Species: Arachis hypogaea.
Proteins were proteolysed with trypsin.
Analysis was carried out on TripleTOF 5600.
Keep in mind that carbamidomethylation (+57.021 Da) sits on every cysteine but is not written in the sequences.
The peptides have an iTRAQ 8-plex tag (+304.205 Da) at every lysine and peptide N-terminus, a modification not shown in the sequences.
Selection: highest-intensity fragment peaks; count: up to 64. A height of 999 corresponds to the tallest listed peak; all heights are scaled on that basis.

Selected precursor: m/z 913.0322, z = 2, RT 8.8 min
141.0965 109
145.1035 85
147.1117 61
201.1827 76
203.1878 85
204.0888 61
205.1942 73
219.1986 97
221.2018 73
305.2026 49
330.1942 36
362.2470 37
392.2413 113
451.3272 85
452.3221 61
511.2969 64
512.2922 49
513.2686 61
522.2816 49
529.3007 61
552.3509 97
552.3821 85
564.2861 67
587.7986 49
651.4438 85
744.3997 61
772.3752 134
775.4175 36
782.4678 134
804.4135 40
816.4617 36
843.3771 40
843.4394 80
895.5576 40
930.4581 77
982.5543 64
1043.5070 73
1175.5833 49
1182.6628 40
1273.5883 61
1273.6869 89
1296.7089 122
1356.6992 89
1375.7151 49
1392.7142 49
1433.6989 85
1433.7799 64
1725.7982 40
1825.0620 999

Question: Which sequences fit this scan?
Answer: SHGGEASIMVTK
Certainty: firm, 99%

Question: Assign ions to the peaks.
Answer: 782.4678 [y4], 772.3752 [b5], 1296.7089 [y10], 392.2413 [b1], 1356.6992 [b11-H2O], 651.4438 [y3], 843.4394 [b6], 930.4581 [b7], 511.2969 [b2-H2O], 1433.7799 [y11], 513.2686 [b8-H2O++], 529.3007 [b2], 587.7986 [b9++], 522.2816 [b8++], 1182.6628 [y8], 895.5576 [y5]

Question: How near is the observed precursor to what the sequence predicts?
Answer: Theoretical m/z 913.0085; mass error +25.9 ppm.